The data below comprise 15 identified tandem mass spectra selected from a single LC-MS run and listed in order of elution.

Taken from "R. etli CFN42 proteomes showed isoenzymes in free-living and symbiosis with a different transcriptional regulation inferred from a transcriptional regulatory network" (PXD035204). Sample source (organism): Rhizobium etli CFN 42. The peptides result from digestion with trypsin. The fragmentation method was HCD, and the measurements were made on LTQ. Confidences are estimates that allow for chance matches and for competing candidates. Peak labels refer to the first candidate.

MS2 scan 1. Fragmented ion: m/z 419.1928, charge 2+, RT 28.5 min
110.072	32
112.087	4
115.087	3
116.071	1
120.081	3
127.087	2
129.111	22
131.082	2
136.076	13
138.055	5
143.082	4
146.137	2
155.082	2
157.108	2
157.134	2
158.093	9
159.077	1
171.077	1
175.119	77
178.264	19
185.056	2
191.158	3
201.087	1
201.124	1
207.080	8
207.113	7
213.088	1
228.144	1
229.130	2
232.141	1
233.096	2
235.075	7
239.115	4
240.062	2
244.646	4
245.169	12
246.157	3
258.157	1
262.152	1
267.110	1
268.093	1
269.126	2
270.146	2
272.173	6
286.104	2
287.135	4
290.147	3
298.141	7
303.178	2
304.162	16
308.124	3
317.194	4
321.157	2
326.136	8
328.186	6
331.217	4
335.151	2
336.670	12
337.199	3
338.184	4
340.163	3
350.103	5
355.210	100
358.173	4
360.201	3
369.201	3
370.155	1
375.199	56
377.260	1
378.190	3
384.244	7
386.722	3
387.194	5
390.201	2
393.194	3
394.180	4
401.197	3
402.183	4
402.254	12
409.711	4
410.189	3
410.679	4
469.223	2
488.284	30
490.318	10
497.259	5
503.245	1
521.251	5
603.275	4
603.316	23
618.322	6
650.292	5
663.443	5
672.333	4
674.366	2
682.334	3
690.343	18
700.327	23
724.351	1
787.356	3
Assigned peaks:
  175.119 y1
  375.199 y3
  488.284 y4
  603.316 y5
  690.343 y6
  304.162 y2
  336.670 y6-H2O^2+
  158.093 y1-NH3
  207.080 a2
  235.075 b2
  387.194 prec-CH4SO^2+
  350.103 b3
  410.679 prec-NH3^2+
  112.087 immonium R-NH3
  287.135 y2-NH3
  358.173 y3-NH3
  244.646 y4^2+
  672.333 y6-H2O
  410.189 prec-H2O^2+
  157.108 y1-H2O
  286.104 b3-CH4SO
  171.077 b2-CH4SO
Peptide: M(+15.99)SDIAER, 99%

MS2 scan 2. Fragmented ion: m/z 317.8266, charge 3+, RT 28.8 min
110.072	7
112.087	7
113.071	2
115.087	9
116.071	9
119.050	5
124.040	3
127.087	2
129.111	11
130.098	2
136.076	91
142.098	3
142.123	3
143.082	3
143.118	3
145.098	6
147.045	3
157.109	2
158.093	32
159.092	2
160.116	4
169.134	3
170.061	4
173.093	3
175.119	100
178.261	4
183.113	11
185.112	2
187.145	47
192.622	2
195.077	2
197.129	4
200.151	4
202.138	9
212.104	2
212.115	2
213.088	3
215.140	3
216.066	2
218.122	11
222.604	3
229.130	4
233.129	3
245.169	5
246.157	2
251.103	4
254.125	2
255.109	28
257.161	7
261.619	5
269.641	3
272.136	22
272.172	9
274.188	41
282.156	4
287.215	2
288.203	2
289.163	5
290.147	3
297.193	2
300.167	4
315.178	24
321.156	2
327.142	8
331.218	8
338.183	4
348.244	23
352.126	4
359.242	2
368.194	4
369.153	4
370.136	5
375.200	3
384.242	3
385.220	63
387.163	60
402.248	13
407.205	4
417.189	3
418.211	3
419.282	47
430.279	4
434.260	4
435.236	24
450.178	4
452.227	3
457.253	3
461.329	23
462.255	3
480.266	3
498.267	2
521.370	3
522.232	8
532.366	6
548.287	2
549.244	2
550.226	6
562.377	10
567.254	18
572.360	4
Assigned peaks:
  175.119 y1
  136.076 immonium Y
  385.220 y3-NH3
  387.163 b3
  274.188 y2
  158.093 y1-NH3
  255.109 b2-NH3
  272.136 b2
  402.248 y3
  522.232 a4
  112.087 immonium R-NH3
  257.161 y2-NH3
  550.226 b4
  370.136 b3-NH3
  369.153 b3-H2O
  157.109 y1-H2O
  254.125 b2-H2O
  548.287 y4-NH3
Peptide: DRDYQVR, 95%

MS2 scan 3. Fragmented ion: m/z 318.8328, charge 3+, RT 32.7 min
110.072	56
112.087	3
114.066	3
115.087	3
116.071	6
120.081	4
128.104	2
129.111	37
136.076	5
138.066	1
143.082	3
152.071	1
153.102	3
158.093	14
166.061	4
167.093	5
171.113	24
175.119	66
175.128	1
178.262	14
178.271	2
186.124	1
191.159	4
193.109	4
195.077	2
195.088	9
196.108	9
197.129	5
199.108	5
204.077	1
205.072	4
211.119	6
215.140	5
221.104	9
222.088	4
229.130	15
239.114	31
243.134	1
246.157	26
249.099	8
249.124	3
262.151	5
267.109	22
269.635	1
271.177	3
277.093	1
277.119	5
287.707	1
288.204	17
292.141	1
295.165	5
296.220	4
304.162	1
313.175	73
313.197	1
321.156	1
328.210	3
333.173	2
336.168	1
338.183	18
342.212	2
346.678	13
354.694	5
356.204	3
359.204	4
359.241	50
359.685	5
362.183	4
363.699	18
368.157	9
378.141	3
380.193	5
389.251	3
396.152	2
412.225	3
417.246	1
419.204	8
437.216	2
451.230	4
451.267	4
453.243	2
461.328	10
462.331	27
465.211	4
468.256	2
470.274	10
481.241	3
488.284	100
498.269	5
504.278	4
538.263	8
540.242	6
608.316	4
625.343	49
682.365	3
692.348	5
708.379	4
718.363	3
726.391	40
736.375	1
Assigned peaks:
  488.284 y4
  313.175 y5^2+
  175.119 y1
  110.072 immonium H
  359.241 y3
  625.343 y5
  726.391 y6
  239.114 int(TH)
  246.157 y2
  171.113 int(PT-CO)
  267.109 int(HE)
  363.699 y6^2+
  229.130 y2-NH3
  158.093 y1-NH3
  470.274 y4-H2O
  368.157 int(THE)
  221.104 int(TH-H2O)
  249.099 int(HE-H2O)
  211.119 int(TH-CO)
  215.140 int(EI-CO)
  380.193 int(HEI)
  354.694 y6-H2O^2+
  199.108 int(PT)
  362.183 int(HEI-H2O)
  708.379 y6-H2O
  465.211 int(PTHE)
  451.230 int(HEIA)
  608.316 y5-NH3
  481.241 int(THEI)
  412.225 y7^2+
  112.087 immonium R-NH3
  342.212 y3-NH3
  336.168 int(PTH)
  243.134 int(EI)
Peptide: MPTHEIAR, 99%

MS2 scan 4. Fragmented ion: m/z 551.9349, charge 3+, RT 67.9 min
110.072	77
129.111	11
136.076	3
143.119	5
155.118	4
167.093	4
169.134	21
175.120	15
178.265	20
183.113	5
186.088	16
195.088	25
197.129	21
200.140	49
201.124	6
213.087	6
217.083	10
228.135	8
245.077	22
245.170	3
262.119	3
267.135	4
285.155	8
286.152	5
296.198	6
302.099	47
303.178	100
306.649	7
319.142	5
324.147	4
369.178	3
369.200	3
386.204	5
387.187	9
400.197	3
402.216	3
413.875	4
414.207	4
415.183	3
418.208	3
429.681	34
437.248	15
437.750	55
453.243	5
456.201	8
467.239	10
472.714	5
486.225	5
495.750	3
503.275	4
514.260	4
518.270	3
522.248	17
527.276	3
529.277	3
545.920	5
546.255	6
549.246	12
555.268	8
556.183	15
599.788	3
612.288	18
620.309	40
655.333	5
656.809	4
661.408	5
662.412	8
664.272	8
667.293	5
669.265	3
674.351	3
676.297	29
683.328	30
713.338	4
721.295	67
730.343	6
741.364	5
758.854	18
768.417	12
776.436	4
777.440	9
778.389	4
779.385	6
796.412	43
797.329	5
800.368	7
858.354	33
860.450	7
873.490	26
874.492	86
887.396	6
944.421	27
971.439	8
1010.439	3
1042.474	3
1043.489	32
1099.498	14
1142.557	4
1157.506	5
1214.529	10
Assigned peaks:
  110.072 immonium H
  302.099 b3
  620.309 y13^2+
  1043.489 y11
  944.421 y10
  245.077 b2
  612.288 y6
  522.248 y11^2+
  175.120 y1
  217.083 a2
  387.187 a4
  555.268 y5
  306.649 y6^2+
  800.368 y8
  546.255 prec-NH3^3+
  296.198 int(PVV)
  887.396 y9
  472.714 y10^2+
  713.338 y7
  1142.557 y12
  415.183 b4
  369.200 y3
Peptide: DEGIPVVGSSTGGEHGR, 99%
Probably co-isolated: HGFNVGALHGDMDQR, charge 3, m/z 551.92; its peaks: b2 195.088, y2 303.178, y3 418.208, b4 456.201, y4 549.246, y5 664.272, b7 683.328, y6 721.295, b8 796.412, y7 858.354, y8 971.439, y9 1042.474, y10 1099.498

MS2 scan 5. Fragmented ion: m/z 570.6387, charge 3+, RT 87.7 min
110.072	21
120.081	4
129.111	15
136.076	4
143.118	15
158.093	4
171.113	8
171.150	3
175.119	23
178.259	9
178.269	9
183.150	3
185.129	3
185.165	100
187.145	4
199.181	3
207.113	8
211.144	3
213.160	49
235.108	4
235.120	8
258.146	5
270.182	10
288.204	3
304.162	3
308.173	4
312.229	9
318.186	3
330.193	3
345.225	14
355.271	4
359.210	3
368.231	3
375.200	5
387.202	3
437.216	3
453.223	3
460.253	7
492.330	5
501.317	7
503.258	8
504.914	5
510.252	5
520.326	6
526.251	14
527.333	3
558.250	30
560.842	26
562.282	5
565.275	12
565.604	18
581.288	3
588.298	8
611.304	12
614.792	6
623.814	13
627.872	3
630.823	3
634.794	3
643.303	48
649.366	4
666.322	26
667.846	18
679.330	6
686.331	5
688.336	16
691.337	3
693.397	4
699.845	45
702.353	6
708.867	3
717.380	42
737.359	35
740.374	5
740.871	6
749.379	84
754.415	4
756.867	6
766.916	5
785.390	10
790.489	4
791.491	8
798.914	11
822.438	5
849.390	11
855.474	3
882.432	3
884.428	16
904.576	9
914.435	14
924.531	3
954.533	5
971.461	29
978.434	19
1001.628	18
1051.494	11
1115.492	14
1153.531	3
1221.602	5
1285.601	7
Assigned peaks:
  185.165 a2
  749.379 y13^2+
  213.160 b2
  643.303 y11^2+
  699.845 y12^2+
  717.380 y13-CH4SO^2+
  558.250 y9^2+
  175.119 y1
  110.072 immonium H
  978.434 y8
  667.846 y12-CH4SO^2+
  143.118 int(IG-CO)
  345.225 y3
  526.251 y9-CH4SO^2+
  914.435 y8-CH4SO
  1115.492 y9
  611.304 y11-CH4SO^2+
  1051.494 y9-CH4SO
  798.914 y14^2+
  849.390 y7
  785.390 y7-CH4SO
  270.182 int(VIG)
  312.229 b3
  171.113 int(IG)
  1285.601 y11
  460.253 y4
  614.792 y10^2+
  702.353 y6
  740.871 y13-NH3^2+
  766.916 y14-CH4SO^2+
  1221.602 y11-CH4SO
  740.374 y13-H2O^2+
  308.173 int(GLH)
  158.093 y1-NH3
  691.337 y12-NH3^2+
  437.216 int(GLHE)
  634.794 y11-NH3^2+
Peptide: LVVIGLHEM(+15.99)NQDAVR, 99%

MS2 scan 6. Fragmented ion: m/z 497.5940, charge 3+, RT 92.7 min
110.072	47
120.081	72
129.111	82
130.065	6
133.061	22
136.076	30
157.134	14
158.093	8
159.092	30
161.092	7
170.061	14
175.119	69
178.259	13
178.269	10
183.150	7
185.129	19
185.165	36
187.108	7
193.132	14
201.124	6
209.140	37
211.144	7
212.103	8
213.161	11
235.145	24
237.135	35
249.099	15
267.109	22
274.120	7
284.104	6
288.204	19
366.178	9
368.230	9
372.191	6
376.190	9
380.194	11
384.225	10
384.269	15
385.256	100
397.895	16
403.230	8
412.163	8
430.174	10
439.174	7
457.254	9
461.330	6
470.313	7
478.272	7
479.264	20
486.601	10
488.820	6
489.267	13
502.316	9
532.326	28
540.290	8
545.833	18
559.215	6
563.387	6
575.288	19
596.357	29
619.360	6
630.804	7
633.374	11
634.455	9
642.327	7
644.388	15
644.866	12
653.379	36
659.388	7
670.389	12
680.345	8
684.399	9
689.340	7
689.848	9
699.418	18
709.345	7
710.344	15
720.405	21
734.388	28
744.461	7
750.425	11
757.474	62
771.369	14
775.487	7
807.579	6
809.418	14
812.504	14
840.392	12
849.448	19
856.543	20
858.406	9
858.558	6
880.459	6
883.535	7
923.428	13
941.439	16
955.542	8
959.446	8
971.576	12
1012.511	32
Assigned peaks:
  385.256 y3
  120.081 immonium F
  175.119 y1
  110.072 immonium H
  185.165 a2
  1012.511 y8
  136.076 immonium Y
  532.326 y4
  720.405 y6
  479.264 b4
  288.204 y2
  575.288 y9^2+
  849.448 y7
  941.439 b8-H2O
  193.132 y3^2+
  771.369 b6
  840.392 b7-H2O
  213.161 b2
  633.374 y5
  430.174 int(EHY)
  689.848 y11^2+ iso1
  858.406 b7
  366.178 int(VEH)
  368.230 y3-NH3
  412.163 int(EHY-H2O)
  158.093 y1-NH3
  959.446 b8
  680.345 y11-H2O^2+
  630.804 y10-H2O^2+
  689.340 y11^2+
  642.327 b5
  559.215 int(EHYE)
Peptide: LVEHYESTFPLR, 99%

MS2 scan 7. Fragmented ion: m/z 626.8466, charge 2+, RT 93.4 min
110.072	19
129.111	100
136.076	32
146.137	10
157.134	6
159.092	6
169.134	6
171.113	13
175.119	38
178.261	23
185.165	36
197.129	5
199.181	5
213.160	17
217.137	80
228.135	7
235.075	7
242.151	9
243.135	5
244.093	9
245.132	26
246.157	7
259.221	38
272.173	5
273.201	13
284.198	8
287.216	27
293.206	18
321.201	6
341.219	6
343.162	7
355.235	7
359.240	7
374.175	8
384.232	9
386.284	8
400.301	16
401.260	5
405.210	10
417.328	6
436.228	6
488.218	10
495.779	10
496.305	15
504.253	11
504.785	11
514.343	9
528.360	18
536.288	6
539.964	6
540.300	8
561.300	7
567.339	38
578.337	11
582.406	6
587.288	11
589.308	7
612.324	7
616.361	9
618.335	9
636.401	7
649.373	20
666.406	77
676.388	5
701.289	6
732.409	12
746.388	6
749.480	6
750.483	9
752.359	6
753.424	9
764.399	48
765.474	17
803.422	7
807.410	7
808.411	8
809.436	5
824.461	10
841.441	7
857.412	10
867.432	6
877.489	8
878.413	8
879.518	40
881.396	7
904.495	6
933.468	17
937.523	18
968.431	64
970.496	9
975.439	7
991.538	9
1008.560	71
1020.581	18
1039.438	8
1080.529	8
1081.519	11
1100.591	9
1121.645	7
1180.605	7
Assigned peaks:
  217.137 a2
  666.406 y6
  1008.560 y9
  879.518 y8
  567.339 y5
  175.119 y1
  245.132 b2
  649.373 y6-NH3
  110.072 immonium H
  765.474 y7
  496.305 y4
  587.288 b5
  504.785 y9^2+
  495.779 y9-H2O^2+
  488.218 b4
  991.538 y9-NH3
  618.335 prec-NH3^2+
  374.175 b3
  359.240 y3
  343.162 int(ENV)
  246.157 y2
  1121.645 y10
Peptide: MIENVVAHLAR, 99%

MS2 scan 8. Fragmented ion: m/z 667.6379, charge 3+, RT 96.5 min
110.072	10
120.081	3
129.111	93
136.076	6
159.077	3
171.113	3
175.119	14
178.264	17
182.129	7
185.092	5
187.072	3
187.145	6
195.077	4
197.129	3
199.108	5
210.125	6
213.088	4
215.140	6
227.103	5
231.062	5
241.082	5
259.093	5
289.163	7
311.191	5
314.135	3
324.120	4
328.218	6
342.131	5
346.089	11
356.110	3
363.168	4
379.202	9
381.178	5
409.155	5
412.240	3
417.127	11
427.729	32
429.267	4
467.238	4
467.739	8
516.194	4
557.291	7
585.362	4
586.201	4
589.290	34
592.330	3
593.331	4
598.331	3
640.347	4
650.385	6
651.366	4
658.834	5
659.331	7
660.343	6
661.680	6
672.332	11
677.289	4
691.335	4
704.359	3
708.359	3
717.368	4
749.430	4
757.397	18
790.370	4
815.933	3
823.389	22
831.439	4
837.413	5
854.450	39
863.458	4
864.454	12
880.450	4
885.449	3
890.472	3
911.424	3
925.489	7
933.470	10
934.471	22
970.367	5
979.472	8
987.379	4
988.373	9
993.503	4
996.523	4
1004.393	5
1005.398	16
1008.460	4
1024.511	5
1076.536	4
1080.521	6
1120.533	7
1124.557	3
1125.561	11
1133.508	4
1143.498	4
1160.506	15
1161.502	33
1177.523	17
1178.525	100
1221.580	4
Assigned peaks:
  854.450 y8
  427.729 y8^2+
  757.397 y7
  175.119 y1
  417.127 b4
  346.089 b3
  379.202 y7^2+
  925.489 y9
  660.343 y6
  231.062 b2
  987.379 b10-H2O
  996.523 y10
  516.194 b5
Peptide: DDDAVAADMTAAPPAASQQR, 99%

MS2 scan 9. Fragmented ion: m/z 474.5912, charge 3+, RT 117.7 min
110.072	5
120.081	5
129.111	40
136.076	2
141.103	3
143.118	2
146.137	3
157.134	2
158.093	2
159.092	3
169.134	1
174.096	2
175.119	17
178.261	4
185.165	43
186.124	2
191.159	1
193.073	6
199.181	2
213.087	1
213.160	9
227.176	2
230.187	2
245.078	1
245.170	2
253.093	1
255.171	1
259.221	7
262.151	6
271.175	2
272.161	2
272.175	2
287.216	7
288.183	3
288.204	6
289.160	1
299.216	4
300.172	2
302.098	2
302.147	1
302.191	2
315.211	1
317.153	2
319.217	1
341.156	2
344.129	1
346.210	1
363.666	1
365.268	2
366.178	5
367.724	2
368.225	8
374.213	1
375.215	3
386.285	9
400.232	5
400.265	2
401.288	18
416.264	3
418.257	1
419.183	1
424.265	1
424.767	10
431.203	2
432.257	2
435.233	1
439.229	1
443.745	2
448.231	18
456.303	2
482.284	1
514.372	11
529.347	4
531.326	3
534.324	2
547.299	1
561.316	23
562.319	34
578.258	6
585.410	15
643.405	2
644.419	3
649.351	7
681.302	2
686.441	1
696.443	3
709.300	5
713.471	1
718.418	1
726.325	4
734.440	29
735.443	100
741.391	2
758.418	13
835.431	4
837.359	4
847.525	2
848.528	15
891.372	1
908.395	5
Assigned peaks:
  401.288 y3
  175.119 y1
  585.410 y5
  514.372 y4
  578.258 b5
  288.204 y2
  110.072 immonium H
  908.395 b8
  366.178 b3
  709.300 b6
  837.359 b7
  696.443 y6-NH3
  158.093 y1-NH3
  681.302 a6
  271.175 y2-NH3
  419.183 b7^2+
  891.372 b8-NH3
  713.471 y6
Peptide: LDHPDMQAILLR, 99%

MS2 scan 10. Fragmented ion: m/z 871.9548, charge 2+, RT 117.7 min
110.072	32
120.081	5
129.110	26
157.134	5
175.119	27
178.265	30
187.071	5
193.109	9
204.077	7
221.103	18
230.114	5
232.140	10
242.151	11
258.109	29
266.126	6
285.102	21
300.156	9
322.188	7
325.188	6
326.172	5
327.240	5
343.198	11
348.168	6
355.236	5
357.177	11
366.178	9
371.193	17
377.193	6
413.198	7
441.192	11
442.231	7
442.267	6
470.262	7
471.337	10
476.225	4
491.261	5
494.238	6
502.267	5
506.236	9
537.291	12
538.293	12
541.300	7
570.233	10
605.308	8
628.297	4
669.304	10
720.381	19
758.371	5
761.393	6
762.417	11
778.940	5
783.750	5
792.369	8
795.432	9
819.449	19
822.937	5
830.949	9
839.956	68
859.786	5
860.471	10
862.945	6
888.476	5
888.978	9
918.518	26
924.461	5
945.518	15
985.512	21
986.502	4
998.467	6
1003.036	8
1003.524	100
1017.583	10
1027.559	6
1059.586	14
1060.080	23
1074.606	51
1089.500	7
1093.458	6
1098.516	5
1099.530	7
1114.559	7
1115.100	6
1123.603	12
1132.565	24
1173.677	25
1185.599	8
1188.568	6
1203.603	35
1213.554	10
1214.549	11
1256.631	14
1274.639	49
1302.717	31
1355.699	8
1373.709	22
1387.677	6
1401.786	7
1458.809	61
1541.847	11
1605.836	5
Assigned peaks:
  839.956 prec-CH4SO^2+
  1458.809 y15
  1074.606 y11
  110.072 immonium H
  1302.717 y13
  175.119 y1
  918.518 y9
  1173.677 y12
  285.102 b2
  720.381 y7
  819.449 y8
  221.103 b2-CH4SO
  1541.847 y16-CH4SO
  441.192 b4
  570.233 b5
  669.304 b6
  1017.583 y10
  506.236 b5-CH4SO
  605.308 b6-CH4SO
  413.198 b8^2+
  1401.786 y14
  322.188 y2
  862.945 prec-H2O^2+
  377.193 b4-CH4SO
  761.393 b8-CH4SO
  1605.836 y16
  924.461 b9
  120.081 immonium F
  355.236 int(VGVV)
Peptide: HM(+15.99)GVEVGVVVGGGNIFR, 99%

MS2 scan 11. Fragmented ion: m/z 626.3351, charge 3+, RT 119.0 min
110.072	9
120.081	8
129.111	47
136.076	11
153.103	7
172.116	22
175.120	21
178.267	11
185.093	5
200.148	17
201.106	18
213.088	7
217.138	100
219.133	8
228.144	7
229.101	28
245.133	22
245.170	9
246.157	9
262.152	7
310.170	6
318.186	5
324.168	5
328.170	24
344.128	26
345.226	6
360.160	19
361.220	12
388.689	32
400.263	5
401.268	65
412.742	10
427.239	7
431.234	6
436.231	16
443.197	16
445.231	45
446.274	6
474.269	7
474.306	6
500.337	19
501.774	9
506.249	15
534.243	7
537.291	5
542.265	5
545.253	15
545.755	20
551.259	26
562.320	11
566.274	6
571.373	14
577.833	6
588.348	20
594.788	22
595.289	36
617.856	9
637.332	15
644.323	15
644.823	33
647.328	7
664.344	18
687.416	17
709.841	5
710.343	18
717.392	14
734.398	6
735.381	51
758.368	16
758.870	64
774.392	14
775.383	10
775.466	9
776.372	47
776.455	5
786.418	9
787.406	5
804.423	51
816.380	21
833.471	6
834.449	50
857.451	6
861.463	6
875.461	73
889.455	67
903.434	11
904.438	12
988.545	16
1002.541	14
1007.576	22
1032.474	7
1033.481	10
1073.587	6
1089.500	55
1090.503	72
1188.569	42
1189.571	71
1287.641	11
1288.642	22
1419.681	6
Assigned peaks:
  875.461 y8
  889.455 b7
  804.423 y7
  776.372 b6
  445.231 b7^2+
  388.689 b6^2+
  175.120 y1
  588.348 y5
  988.545 y9
  506.249 a4
  717.392 y6
  1002.541 b8
  361.220 y3
  110.072 immonium H
  786.418 y7-H2O
  501.774 b8^2+
  647.328 b5
  262.152 y2
  534.243 b4
  474.306 y4
  857.451 y8-H2O
  861.463 a7
  537.291 b9^2+
  324.168 b5^2+
Peptide: (-17.03)-QRHEIELIASENIVSR, 99%
Probably co-isolated: MLDPMVVGEEHYEVAR, charge 3, m/z 625.63; its peaks: b2 245.133, y2 246.157, y3 345.226, b3 360.160, y4 474.269, y5 637.332, y6 774.392, y7 903.434, y8 1032.474, y9 1089.500, y10 1188.569, y11 1287.641

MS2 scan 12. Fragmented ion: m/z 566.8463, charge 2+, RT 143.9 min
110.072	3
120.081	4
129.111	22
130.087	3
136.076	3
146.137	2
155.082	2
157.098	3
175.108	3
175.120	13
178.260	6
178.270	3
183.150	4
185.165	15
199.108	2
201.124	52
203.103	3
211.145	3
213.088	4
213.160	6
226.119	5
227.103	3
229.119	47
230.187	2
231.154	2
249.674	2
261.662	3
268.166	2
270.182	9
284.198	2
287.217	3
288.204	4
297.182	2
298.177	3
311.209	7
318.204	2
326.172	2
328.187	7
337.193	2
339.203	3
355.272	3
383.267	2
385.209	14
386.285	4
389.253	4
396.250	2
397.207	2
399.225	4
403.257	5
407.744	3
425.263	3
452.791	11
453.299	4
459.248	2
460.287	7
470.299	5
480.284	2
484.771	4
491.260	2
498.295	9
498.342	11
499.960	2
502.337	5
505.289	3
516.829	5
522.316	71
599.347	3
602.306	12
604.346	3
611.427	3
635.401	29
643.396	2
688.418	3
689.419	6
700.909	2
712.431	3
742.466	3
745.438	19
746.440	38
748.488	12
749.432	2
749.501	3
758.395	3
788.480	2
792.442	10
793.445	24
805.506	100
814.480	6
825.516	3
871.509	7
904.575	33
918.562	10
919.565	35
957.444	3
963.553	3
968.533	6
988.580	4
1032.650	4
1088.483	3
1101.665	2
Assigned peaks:
  805.506 y7
  522.316 y4
  201.124 a2
  229.119 b2
  904.575 y8
  635.401 y5
  185.165 int(LV-CO)
  385.209 b4
  175.120 y1
  748.488 y6
  452.791 y8^2+
  498.295 b5
  270.182 int(LVG)
  328.187 b3
  213.160 int(LV)
  403.257 y7^2+
  470.299 a5
  288.204 y2
  183.150 int(LP-CO)
  505.289 y4-NH3
  211.145 int(LP)
  110.072 immonium H
  157.098 int(VG)
  425.263 y3
  788.480 y7-NH3
  383.267 int(LVGL)
  318.204 y5^2+
  480.284 b5-H2O
  284.198 int(GLL)
Peptide: DLVGLLPHLR, 99%

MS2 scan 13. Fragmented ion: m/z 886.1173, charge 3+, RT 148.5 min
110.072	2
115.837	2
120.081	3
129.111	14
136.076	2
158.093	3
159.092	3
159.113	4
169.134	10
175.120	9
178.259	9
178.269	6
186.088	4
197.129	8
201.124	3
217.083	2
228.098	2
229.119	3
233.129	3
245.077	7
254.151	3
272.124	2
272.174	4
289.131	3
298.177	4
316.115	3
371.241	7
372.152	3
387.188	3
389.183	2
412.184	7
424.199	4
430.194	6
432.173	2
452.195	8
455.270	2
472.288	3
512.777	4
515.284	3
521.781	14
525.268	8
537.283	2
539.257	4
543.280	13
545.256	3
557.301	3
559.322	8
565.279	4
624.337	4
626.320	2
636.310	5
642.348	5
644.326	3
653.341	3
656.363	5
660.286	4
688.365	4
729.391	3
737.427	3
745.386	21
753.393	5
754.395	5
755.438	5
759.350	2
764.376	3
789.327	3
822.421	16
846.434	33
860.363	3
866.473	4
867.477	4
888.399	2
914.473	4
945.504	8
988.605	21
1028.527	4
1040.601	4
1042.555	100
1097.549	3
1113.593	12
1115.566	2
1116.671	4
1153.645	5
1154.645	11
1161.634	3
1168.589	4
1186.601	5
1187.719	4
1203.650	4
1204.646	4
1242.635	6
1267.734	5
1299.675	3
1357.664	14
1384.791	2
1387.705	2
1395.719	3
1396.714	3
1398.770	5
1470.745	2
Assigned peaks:
  1042.555 y10
  846.434 y8
  745.386 y7
  521.781 y10^2+
  1357.664 y13
  543.280 b6
  1113.593 y11
  169.134 int(PV-CO)
  175.120 y1
  525.268 b6-H2O
  559.322 y5
  197.129 int(PV)
  945.504 y9
  371.241 y3
  245.077 int(DE)
  1242.635 y12
  656.363 b7
  755.438 b8
  1186.601 b13
  1168.589 b13-H2O
  1028.527 b11
  688.365 y6
  512.777 y10-H2O^2+
  298.177 int(PVT)
  1097.549 b12-H2O
  201.124 b2
  515.284 a6
  316.115 int(DEA)
  387.188 b4
  472.288 y4
  557.301 y11^2+
  229.119 int(ID)
  737.427 b8-H2O
  1299.675 b14
  254.151 b3-H2O
  158.093 y1-NH3
  272.124 int(DGV)
  1470.745 y14
  1115.566 b12
  217.083 int(ES)
Peptide: ISADGVIVSGESAIDEAPVTGESTPVR, 99%

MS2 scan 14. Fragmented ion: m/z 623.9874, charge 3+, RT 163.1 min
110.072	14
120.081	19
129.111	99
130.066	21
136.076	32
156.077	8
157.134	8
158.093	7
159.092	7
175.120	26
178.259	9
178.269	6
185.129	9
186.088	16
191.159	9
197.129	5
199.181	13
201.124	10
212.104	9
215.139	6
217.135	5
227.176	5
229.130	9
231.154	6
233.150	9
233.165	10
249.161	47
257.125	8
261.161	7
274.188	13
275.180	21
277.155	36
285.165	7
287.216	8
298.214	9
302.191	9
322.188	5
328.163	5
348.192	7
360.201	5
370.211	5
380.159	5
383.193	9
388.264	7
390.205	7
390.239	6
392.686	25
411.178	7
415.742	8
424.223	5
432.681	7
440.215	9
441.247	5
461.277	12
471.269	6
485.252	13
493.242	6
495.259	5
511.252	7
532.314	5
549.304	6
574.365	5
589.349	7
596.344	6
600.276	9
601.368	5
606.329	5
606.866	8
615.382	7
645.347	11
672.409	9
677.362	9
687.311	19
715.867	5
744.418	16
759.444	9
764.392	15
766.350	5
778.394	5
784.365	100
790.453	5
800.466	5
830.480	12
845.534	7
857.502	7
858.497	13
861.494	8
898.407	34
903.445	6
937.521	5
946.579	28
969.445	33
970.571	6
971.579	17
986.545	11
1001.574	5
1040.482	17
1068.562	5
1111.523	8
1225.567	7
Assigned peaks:
  784.365 y6
  249.161 a2
  277.155 b2
  898.407 y7
  969.445 y8
  136.076 immonium Y
  175.120 y1
  392.686 y6^2+
  687.311 y5
  120.081 immonium F
  1040.482 y9
  485.252 y3
  830.480 b8
  461.277 b4
  759.444 b7
  298.214 int(IAL)
  600.276 y4
  1111.523 y10
  257.125 int(ANA)
  1225.567 y11
  158.093 y1-NH3
  348.192 int(YIA)
  390.239 b3
  322.188 y2
  766.350 y6-H2O
  574.365 b5
  370.211 int(ALAN)
  328.163 int(ANAA)
Peptide: LYIALANAAANPSDYFR, 99%

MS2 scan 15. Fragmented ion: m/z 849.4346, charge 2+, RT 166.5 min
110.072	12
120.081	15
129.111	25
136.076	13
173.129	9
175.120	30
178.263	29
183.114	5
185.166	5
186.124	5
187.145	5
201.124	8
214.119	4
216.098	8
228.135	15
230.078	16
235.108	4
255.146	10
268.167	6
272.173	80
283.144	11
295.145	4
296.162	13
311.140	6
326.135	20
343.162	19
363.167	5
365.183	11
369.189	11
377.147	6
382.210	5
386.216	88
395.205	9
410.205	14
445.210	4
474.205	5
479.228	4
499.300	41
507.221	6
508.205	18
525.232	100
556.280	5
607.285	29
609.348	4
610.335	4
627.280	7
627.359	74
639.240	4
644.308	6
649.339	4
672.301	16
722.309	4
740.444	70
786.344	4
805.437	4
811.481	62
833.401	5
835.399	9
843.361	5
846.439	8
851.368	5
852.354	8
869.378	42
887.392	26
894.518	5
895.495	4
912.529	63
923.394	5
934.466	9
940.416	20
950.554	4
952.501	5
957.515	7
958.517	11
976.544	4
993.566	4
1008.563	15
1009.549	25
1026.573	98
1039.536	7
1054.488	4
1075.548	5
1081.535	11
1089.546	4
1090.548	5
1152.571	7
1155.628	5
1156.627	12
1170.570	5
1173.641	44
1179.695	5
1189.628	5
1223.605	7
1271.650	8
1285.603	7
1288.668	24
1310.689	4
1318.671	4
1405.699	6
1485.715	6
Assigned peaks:
  525.232 b5
  1026.573 y9
  386.216 y3
  272.173 y2
  627.359 y5
  740.444 y6
  912.529 y8
  811.481 y7
  1173.641 y10
  869.378 b8-H2O
  499.300 y4
  175.120 y1
  887.392 b8
  1009.549 y9-NH3
  1288.668 y11
  940.416 b9-H2O
  343.162 int(LND)
  508.205 b5-NH3
  672.301 b6
  230.078 int(ND)
  228.135 int(LN)
  1008.563 y9-H2O
  120.081 immonium F
  410.205 b4
  296.162 b3
  369.189 y3-NH3
  255.146 y2-NH3
  216.098 int(NT)
  1271.650 y11-NH3
  644.308 a6
  377.147 int(NDF)
  268.167 a3
  507.221 b5-H2O
  894.518 y8-H2O
  382.210 a4
  1155.628 y10-H2O
  363.167 int(FNT)
  610.335 y5-NH3
  786.344 b7
  895.495 y8-NH3
  1054.488 b10-NH3
Peptide: (-17.03)-QALNDFNTALQINPR, 99%